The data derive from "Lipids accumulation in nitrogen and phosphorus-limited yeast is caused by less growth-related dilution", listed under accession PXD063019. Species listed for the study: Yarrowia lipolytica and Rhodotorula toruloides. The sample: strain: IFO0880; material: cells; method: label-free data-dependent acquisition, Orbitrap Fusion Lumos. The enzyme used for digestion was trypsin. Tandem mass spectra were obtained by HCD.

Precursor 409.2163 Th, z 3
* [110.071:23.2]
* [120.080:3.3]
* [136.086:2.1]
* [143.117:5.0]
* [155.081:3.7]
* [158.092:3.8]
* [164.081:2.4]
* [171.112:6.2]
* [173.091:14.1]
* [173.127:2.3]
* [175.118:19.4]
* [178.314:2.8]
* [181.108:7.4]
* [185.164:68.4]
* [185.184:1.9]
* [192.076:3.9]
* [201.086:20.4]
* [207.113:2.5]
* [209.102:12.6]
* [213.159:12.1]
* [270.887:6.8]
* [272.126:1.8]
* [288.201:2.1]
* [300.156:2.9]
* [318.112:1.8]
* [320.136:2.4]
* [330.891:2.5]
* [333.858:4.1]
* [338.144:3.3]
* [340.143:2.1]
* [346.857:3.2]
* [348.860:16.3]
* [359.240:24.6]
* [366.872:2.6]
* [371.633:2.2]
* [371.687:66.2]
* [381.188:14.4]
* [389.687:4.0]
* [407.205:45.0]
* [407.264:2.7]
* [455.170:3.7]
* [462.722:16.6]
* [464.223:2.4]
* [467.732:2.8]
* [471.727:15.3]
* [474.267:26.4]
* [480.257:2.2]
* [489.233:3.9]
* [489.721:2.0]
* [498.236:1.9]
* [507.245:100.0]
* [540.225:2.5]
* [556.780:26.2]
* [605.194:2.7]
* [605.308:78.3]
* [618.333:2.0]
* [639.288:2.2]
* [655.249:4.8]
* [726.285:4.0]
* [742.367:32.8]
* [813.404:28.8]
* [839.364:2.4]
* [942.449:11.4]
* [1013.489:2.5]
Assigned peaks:
| m/z | ion |
|---|---|
| 175.118 | y1 +R |
| 288.201 | y2 +L |
| 359.240 | y3 +A |
| 474.267 | y4 +D |
| 605.308 | y5 +M |
| 742.367 | y6 +H |
| 371.687 | y6^2 |
| 813.404 | y7 +A |
| 407.205 | y7^2 |
| 942.449 | y8 +E |
| 471.727 | y8^2 |
| 1013.489 | y9 +A |
| 507.245 | y9^2 |
| 556.780 | y10^2 +V |
| 213.159 | b2 +LV |
| 158.092 | y1-NH3 |
| 462.722 | y8-H2O^2 |
| 498.236 | y9-H2O^2 |
| 185.164 | a2 |
| 143.117 | internal-VA-CO |
| 171.112 | internal-VA |
| 173.091 | internal-AE-CO |
| 181.108 | internal-AH-CO |
| 201.086 | internal-AE |
| 209.102 | internal-AH |
| 272.126 | internal-AEA |
| 300.156 | internal-VAE |
| 318.112 | internal-MDA |
| 320.136 | internal-EAH-H2O |
| 338.144 | internal-EAH |
| 340.143 | internal-AHM |
| 455.170 | internal-AHMD |
| 110.071 | immonium H |
Shortlist:
- LVAEAHMDALR	0.99
PTMs: none | Calculated monoisotopic mass: 1224.6285 Da | Precursor mass error: -1.2 ppm | Explained intensity: 85% | Order not shown by the fragments: none